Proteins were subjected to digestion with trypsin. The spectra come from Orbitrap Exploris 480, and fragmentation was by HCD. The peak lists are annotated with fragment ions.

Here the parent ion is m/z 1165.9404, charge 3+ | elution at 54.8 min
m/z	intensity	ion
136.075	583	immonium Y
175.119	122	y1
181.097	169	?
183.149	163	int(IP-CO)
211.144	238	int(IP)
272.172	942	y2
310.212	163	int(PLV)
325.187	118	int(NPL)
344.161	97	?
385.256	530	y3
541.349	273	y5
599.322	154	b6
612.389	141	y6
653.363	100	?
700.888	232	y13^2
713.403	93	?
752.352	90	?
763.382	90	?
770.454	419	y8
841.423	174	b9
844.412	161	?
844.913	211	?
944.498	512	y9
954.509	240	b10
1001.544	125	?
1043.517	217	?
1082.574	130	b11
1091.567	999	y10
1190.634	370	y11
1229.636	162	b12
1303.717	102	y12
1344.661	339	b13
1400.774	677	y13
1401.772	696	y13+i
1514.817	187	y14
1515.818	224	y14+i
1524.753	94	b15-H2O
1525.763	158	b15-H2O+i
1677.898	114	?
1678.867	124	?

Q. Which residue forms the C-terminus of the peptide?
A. R = arginine.

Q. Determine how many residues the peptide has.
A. The peptide has 32 residues.

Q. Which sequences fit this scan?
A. MGIPTVNGAIQFDPTYIYNPLVFC(pam)GTAGVIPR
Reliability: 0.90

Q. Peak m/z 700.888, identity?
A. mz=700.888; ion=y13^2; description=the last 13 residues (PLVFCGTAGVIPR), charge 2+

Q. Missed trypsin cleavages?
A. Missed sites: 0.